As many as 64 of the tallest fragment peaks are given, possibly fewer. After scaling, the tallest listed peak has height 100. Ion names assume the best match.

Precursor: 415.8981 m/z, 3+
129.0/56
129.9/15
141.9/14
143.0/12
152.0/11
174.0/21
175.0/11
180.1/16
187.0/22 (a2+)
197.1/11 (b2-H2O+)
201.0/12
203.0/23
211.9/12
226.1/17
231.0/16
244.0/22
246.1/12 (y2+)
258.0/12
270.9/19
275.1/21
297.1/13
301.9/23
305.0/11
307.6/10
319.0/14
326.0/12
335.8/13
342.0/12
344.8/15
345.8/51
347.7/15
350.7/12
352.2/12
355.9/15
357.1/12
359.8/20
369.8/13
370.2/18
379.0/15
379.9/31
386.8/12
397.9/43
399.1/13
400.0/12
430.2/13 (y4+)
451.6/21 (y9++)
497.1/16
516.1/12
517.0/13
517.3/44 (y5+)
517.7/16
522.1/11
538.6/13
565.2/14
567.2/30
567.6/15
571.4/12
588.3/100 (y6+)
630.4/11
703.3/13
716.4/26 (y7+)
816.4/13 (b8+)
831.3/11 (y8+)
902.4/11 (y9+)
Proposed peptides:
1. LTEADKASALAR (very high, 99%)
Modified residues: none; Elemental formula: C52H92N16O19; Share of listed intensity explained: 24%; Protein match: 3-Hydroxyacyl-CoA dehydrogenase (paaH1, Q0KEY8); Organism: Cupriavidus necator; Precursor neutral mass: 1244.672 Da; Order taken from the database: L1-E3, A9-L10, A11-R12

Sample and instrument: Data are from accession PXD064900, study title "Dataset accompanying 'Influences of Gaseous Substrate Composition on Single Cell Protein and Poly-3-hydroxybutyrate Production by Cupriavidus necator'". Sample species: Cupriavidus necator H16. The sample: strain: H16 (ATCC 17699); material: cell pellet; medium: defined minimal medium DSM 55 modified. Proteolysis: trypsin. Acquisition instrument: Orbitrap Fusion Lumos. Fragment m/z values are accurate only to about 0.5.